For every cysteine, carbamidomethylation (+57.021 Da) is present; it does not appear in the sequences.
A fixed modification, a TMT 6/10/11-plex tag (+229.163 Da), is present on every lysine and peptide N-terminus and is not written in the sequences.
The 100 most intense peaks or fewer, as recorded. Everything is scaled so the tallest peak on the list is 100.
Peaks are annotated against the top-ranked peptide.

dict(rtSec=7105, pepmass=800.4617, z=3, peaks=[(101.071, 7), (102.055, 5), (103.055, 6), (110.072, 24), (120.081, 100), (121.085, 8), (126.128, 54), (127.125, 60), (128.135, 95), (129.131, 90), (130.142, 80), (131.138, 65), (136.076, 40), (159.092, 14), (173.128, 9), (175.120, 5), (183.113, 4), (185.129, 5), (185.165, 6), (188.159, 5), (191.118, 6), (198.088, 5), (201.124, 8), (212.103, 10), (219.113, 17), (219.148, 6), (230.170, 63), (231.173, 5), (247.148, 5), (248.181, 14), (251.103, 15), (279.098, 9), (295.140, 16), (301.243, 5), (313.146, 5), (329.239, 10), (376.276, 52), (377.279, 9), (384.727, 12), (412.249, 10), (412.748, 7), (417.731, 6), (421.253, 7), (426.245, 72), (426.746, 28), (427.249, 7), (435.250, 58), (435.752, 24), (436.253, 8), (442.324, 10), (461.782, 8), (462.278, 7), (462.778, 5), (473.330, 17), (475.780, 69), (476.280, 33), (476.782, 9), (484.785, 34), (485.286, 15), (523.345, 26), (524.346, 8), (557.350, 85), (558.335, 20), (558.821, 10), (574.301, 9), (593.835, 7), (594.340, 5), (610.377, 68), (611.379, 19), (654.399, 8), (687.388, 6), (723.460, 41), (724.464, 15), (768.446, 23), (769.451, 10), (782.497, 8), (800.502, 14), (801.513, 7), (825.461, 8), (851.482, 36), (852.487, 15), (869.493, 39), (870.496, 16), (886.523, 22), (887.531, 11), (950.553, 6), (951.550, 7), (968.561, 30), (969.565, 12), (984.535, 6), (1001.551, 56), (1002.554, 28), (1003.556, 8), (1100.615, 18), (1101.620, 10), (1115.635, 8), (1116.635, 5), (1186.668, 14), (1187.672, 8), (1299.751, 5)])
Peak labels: 376.276 is y(1) | 523.345 is y(2) | 610.377 is y(3) | 723.460 is y(4) | 886.523 is y(5) | 1001.551 is y(6) | 1100.615 is y(7) | 329.239 is b(1) | 442.324 is b(2) | 557.350 is b(3) | 654.399 is b(4) | 768.446 is b(5) | 869.493 is b(6) | 968.561 is b(7) | 1115.635 is b(8) | 1186.668 is b(9) | 1299.751 is b(10) | 435.250 is y(5)-NH3 2+ | 851.482 is b(6)-H2O | 950.553 is b(7)-H2O | 301.243 is a(1) | 173.128 is int(TV-CO) | 183.113 is int(TV-H2O) | 185.129 is int(AL) | 191.118 is int(FA-CO) | 201.124 is int(TV) | 212.103 is int(PN) | 219.113 is int(FA) | 251.103 is int(N[+0.9840]Y-CO) | 279.098 is int(N[+0.9840]Y) | 120.081 is imm(F) | 136.076 is imm(Y) | 230.170 is tag ion | 126.128 is reporter ion | 127.125 is reporter ion | 128.135 is reporter ion | 129.131 is reporter ion | 130.142 is reporter ion | 131.138 is reporter ion | 121.085 is imm(F) 13C | 231.173 is tag ion 13C | 377.279 is y(1) 13C | 435.752 is y(5)-NH3 2+ 13C | 436.253 is y(5)-NH3 2+ 13C2 | 524.346 is y(2) 13C | 611.379 is y(3) 13C | 724.464 is y(4) 13C | 769.451 is b(5) 13C | 852.487 is b(6)-H2O 13C | 870.496 is b(6) 13C | 887.531 is y(5) 13C | 951.550 is b(7)-H2O 13C | 969.565 is b(7) 13C | 1002.554 is y(6) 13C | 1003.556 is y(6) 13C2 | 1101.620 is y(7) 13C | 1116.635 is b(8) 13C | 1187.672 is b(9) 13C
Rank 1: VLDPNTVFALVN[+0.9840]YISFK
Chance of being right: 99%
Mods: deamidation on N12 | Chemical formula: C109[13C]8H181N21[15N]2O30 | Backbone bonds with an ion: 16 of 16 | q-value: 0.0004 | Protein match: Alpha-1-antiproteinase (SERPINA1, P34955) | Location: 197-213 | Measured neutral mass: 2398.363 Da | Residues whose order the peaks leave open: none

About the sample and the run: Organism of origin: Bos taurus. Naturally occurring bovine mastitis was studied by quantifying milk and serum proteome changes in healthy cows, cows with subclinical mastitis and cows with clinical mastitis. Samples from individual cows were TMT sixplex labelled together with a pooled internal standard and analysed by shotgun LC-MS/MS; these runs are the serum sets. Sample conditions: material: serum. Cleavage enzyme: trypsin. Recorded on Q Exactive.